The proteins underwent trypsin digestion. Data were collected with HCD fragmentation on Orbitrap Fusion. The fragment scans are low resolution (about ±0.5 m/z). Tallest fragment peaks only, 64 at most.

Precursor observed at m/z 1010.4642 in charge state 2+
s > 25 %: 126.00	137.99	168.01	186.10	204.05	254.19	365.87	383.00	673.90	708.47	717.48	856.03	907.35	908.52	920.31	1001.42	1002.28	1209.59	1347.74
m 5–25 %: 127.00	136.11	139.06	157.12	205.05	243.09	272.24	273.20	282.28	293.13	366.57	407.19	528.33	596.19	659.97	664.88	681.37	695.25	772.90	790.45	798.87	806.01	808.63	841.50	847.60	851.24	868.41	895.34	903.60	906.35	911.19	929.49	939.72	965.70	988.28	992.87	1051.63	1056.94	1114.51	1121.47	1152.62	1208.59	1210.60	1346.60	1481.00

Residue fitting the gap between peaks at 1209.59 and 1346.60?
The interval measures 137.01 and matches histidine (H), residue mass 137.06.

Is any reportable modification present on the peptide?
No, none.

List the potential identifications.
RPGAELGPEGSTGHSYNQY
P(correct): 99%

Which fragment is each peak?
* 136.11 = imm(Y)
* 254.19 = b2+
* 293.13 = b3-H2O+ or y2-NH3+
* 407.19 = y3-NH3+
* 673.90 = b14++ or y5+
* 681.37 = b7+
* 717.48 = b15++
* 798.87 = b16++
* 851.24 = y7-NH3+
* 868.41 = y7+
* 907.35 = b9+
* 1001.42 = precursor-H2O++
* 1002.28 = precursor-NH3++
* 1051.63 = b11+
* 1152.62 = b12+
* 1209.59 = b13+
* 1210.60 = b13+ isotope
* 1346.60 = b14+

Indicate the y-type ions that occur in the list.
y7.